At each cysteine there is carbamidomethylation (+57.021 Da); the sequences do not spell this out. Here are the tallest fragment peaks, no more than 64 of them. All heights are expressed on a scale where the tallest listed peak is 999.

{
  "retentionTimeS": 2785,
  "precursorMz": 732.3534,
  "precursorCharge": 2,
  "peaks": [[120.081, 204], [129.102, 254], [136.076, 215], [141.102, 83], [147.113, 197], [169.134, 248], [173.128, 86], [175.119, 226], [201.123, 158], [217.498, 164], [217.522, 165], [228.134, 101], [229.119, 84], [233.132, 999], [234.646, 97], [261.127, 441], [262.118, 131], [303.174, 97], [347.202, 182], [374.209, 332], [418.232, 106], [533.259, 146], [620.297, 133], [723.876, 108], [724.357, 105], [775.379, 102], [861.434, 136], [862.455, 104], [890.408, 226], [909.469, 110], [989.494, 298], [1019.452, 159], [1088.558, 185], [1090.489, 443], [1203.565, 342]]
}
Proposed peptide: M(+15.99)IIAEDLEDAAEK
Confidence: confident, 99%
Molecular formula: C61H102N14O25S
Calculated mass: 1462.6861 Da
Error: +4.2 ppm
Bonds covered: 8 of 12
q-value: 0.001
Source protein: Succinate--CoA ligase [ADP-forming] subunit beta, mitochondrial (CAUS1442_LOCUS14054, A0A6T6HZE5)
Location: 410-422
Taxon: Craspedostauros australis
Order not shown by the fragments: M1-I2, L7-E8, A10-E12
Interpreted peaks: 233.132 [a2], 1090.489 [y10], 261.127 [b2], 1203.565 [y11], 374.209 [b3], 129.102 [y1-H2O], 890.408 [y8], 147.113 [y1], 1019.452 [y9], 201.123 [internal-DL-CO], 533.259 [y5], 418.232 [y4], 775.379 [y7], 229.119 [internal-DL]

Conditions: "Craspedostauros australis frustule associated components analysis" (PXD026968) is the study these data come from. Taxonomy: Craspedostauros australis. The protease used was trypsin. Data were collected on Q Exactive HF.